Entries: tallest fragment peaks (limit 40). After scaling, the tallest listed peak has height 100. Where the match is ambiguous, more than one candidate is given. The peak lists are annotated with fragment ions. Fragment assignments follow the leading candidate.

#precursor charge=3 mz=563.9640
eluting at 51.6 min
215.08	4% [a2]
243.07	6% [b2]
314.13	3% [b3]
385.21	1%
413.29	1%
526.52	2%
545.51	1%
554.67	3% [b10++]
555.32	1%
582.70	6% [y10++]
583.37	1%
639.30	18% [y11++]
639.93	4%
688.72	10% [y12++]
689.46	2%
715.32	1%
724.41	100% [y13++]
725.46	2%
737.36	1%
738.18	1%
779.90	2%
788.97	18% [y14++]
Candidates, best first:
  IEAVLSEAER[+10.0083]SPNEK[+8.0142] | highly likely, 90%
PTMs: a heavy SILAC label on R10 and a heavy SILAC label on K15; Theoretical neutral mass: 1688.8700 Da; Precursor mass error: +0.1 ppm; Explained intensity: 89%; Bonds covered: 6 of 14; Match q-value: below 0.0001; Source protein: Transcription termination/antitermination protein NusA (nusA, A0A0H3K8E2); Location: 158-172; Protein's organism: Staphylococcus aureus; Precursor neutral mass: 1688.870 Da

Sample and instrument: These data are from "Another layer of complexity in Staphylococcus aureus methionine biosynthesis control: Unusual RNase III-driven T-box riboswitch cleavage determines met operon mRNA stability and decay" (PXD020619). Sample source (organism): Staphylococcus aureus subsp. aureus str. Newman. Digestion of the proteins employed trypsin. Which fragmentation method? CID. Fragments were measured at unit resolution, so match them within 0.5 m/z.